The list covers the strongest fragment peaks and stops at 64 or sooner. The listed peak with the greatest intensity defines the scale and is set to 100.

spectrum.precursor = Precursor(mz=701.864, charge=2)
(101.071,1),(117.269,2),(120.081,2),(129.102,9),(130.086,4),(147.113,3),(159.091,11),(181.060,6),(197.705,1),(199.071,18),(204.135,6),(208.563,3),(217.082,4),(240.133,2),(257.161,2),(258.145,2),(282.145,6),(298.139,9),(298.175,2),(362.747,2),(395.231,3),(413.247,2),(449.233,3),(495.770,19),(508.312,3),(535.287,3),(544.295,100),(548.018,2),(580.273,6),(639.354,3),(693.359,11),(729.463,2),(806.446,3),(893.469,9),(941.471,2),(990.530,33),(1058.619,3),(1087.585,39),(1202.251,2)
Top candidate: ESVPPSIIMSSQK
How sure: 0.99
Also possible: none in contention
PTMs: none | Chemical formula: C60H103N15O21S | Bond coverage: 9 of 12 | Protein: NADH dehydrogenase [ubiquinone] 1 alpha subcomplex subunit 7 (NDUFA7, O95182) | Position in protein: 62-74 | Neutral mass: 1401.713 Da | Stretches of unproven order: E1-S2, S10-Q12
Annotated peaks: 101.07 Imm-Q | 129.10 y1-H2O | 130.09 y1-NH3 | 147.11 y1 | 199.07 b2-H2O | 217.08 b2 | 257.16 y2-H2O | 258.15 y2-NH3 | 282.15 internal-PPS | 298.14 b3-H2O | 298.18 internal-PSI | 395.23 internal-PPSI | 449.23 y4 | 495.77 y9++ | 508.31 internal-PPSII | 535.29 y10-H2O++ | 544.30 y10++ | 580.27 y5 | 639.35 internal-PPSIIM | 693.36 y6 | 806.45 y7 | 893.47 y8 | 990.53 y9 | 1087.59 y10

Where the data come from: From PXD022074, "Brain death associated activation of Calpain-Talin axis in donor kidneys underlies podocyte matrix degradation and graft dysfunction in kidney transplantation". Species: Homo sapiens. Recorded for this sample: run type: fraction series; material: kidney cortex biopsy, pooled; fraction: gel slice 23. The peptides result from digestion with trypsin. Acquisition was done on Q Exactive HF.